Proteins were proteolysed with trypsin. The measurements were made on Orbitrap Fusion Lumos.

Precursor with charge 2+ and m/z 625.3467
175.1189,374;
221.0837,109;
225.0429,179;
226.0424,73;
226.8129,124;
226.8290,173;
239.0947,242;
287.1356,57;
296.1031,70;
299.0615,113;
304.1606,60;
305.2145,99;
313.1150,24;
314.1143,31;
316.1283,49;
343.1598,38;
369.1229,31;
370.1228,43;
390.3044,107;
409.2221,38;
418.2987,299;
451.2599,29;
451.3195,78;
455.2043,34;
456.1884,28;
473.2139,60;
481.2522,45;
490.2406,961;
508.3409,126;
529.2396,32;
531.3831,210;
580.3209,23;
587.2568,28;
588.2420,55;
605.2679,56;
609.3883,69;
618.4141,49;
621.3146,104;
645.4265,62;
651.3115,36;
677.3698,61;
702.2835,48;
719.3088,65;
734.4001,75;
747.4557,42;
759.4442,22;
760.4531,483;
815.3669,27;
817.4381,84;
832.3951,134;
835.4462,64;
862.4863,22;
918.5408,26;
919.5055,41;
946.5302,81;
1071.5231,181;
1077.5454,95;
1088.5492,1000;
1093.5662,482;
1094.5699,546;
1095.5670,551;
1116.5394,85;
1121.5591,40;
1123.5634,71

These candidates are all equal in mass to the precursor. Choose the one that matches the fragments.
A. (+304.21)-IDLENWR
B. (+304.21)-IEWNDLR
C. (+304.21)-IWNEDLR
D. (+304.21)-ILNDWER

D, i.e. (+304.21)-ILNDWER. Compare the matched b and y ions: 3 for A, 3 for B, 3 for C and 11 for D.

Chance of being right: 99%
Peak identities:
175.1189 y1
287.1356 y2-NH3
304.1606 y2
305.2145 whole tag
343.1598 int LND
390.3044 a1
418.2987 b1
473.2139 y3-NH3
490.2406 y3
529.2396 int LNDW
531.3831 b2
587.2568 y4-H2O
588.2420 y4-NH3
605.2679 y4
645.4265 b3
702.2835 y5-NH3
719.3088 y5
760.4531 b4
815.3669 y6-NH3
832.3951 y6
918.5408 a5
946.5302 b5